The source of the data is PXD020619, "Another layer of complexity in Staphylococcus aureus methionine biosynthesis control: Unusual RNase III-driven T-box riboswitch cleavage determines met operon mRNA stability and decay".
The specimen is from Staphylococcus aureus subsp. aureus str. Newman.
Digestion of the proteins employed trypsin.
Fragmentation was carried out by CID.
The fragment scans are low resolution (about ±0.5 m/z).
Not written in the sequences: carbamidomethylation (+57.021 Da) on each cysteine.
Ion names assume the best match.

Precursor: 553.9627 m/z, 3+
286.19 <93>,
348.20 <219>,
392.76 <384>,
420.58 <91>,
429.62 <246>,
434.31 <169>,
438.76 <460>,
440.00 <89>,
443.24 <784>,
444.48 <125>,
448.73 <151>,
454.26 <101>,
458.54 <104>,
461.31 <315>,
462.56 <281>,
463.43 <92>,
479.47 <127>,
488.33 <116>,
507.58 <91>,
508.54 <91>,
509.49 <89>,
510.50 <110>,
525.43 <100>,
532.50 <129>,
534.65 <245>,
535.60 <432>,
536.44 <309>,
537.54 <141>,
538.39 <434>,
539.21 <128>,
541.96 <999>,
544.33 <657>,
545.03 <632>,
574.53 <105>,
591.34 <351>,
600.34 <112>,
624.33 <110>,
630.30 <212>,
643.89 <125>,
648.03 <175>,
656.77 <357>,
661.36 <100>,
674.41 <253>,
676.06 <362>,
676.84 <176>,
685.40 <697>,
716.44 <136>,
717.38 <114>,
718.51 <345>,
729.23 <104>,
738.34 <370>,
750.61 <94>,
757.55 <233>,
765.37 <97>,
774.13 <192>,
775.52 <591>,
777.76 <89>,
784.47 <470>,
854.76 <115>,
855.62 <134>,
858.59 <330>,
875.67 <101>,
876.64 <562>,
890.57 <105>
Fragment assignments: {"y2": 348.20, "y3": 461.31, "y4": 574.53, "y5": 661.36, "y6": 718.51, "y7": 775.52, "y8": 876.64, "y8++": 438.76, "y9++": 488.33, "b5": 538.39, "b6": 685.40, "b7": 784.47, "b7++": 392.76, "b8++": 443.24, "b12++": 600.34, "b13++": 656.77, "b14++": 738.34, "b13-H2O++": 648.03, "b5 isotope": 539.21}
Candidates, best first: {"R(+10.01)ADGQFVTGGSILYR(+10.01)": 0.99}
Mods: a heavy SILAC label on R1 and a heavy SILAC label on R15
Monoisotopic mass: 1658.8643 Da
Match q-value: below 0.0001
Organism: Staphylococcus aureus
Residues whose order the peaks leave open: R1-Q5